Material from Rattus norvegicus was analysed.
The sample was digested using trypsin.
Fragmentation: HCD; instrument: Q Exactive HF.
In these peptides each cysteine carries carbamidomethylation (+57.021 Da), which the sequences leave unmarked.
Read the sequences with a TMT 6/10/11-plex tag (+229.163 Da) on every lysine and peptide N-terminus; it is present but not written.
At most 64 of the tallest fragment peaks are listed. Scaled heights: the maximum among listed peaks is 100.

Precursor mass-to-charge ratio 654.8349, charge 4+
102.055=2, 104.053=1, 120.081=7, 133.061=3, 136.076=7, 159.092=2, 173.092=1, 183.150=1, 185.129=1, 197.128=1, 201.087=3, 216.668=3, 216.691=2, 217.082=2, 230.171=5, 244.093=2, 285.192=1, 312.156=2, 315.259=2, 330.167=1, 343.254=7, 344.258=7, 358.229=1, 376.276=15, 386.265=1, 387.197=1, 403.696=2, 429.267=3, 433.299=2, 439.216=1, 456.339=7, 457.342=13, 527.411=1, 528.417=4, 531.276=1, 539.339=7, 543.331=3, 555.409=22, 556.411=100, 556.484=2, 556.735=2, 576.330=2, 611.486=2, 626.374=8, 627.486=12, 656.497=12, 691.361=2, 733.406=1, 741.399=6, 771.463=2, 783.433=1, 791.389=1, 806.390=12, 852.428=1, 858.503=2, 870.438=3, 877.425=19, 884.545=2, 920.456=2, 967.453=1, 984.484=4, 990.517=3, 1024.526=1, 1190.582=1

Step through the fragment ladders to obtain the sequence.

For the precursor at m/z 654.8349 in charge state 4+, the neutral mass is 2615.310 Da.

y series, C-terminal end first, starting from the mass of water plus a proton (19.018):
y1 376.276: +357.258 = K(+229.16)
y2 539.339: +163.063 = Y
y3 626.374: +87.035 = S
y4 741.399: +115.025 = D
y5 870.438: +129.039 = E
y6 984.484: +114.046 = N
The gap from the last y ion to the whole peptide (MH+) is 1631.83, which corresponds to an unread stretch

Beginning at a proton (1.007), read the b ions from the N-terminus:
b1 358.229: +357.222 = Q with the terminal +229.16
b2 429.267: +71.038 = A
b3 576.330: +147.063 = F
b4 691.361: +115.031 = D
b5 806.390: +115.029 = D
b6 877.425: +71.035 = A
b7 990.517: +113.092 = L/I
b9 1190.582: +200.065 = tentatively A + E, order unknown

Joining the ladders at b 1190.582 and y 984.484: 442.26 = an unread stretch

Putting the steps together: QAFDDAL[gap 200.065][gap 442.26]NEDSYK. This is not a full sequence. Mass does not tell L from I, so L stands for either.

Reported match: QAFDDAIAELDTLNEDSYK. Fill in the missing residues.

AE accounts for the 200.065 gap (calc. 200.080).
LDTL accounts for the 442.26 gap (calc. 442.243).
Total: 2615.301 Da calculated, 2615.310 Da from the precursor.

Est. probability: 0.99
Annotation: 102.055 imm. E, 120.081 imm. F, 136.076 imm. Y, 230.171 tag ion, 312.156 int LDT-18, 330.167 int LDT, 358.229 b1, 376.276 y1, 429.267 b2, 539.339 y2, 576.330 b3, 626.374 y3, 691.361 b4, 741.399 y4, 806.390 b5, 852.428 y5-18, 870.438 y5, 877.425 b6, 967.453 y6-17, 984.484 y6, 990.517 b7, 1190.582 b9